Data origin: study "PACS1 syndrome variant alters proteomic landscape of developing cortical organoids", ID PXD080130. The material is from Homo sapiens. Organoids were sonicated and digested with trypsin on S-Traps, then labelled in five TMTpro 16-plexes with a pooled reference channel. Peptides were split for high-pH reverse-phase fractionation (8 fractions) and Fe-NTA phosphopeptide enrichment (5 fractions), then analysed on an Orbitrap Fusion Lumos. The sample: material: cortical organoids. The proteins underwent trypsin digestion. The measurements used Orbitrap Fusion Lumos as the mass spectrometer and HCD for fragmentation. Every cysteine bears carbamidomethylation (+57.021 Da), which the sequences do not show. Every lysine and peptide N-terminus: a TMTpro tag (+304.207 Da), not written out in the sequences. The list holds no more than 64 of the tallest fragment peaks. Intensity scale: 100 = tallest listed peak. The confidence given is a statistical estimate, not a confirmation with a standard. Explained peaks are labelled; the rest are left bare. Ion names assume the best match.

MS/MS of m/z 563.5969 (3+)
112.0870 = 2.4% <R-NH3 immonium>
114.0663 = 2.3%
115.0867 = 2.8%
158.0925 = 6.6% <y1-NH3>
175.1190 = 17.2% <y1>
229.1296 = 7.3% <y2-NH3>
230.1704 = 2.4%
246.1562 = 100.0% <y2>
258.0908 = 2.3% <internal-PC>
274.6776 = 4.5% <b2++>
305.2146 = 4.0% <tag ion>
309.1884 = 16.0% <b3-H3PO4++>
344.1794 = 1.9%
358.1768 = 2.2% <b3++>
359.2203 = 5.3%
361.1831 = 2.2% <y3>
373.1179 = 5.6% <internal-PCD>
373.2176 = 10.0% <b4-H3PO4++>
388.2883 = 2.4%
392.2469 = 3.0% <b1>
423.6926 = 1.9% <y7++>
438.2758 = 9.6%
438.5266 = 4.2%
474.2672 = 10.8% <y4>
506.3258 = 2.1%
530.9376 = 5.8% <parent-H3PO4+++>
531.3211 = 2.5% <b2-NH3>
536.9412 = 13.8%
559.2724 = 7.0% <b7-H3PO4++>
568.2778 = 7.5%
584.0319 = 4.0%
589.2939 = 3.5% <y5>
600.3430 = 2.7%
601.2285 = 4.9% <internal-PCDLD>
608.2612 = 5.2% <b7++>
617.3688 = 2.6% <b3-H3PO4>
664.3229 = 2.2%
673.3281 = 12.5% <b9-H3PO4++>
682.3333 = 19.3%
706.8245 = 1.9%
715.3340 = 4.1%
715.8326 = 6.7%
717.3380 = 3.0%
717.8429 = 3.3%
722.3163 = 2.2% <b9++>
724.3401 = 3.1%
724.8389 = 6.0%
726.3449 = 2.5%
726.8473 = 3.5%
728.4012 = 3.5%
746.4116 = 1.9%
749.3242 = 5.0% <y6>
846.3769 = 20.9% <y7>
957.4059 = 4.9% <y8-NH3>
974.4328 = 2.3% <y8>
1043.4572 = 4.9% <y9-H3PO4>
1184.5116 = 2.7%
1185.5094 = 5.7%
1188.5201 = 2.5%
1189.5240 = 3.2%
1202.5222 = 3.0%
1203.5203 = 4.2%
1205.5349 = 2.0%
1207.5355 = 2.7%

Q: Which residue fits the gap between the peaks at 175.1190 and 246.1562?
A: Gap 71.0372: alanine (A), residue mass 71.0371.

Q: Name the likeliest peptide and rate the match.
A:
  SRS(ph)QPCDLDAR (99%)

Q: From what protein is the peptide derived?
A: Protein FAM53C (FAM53C, Q9NYF3), residues 271 to 281.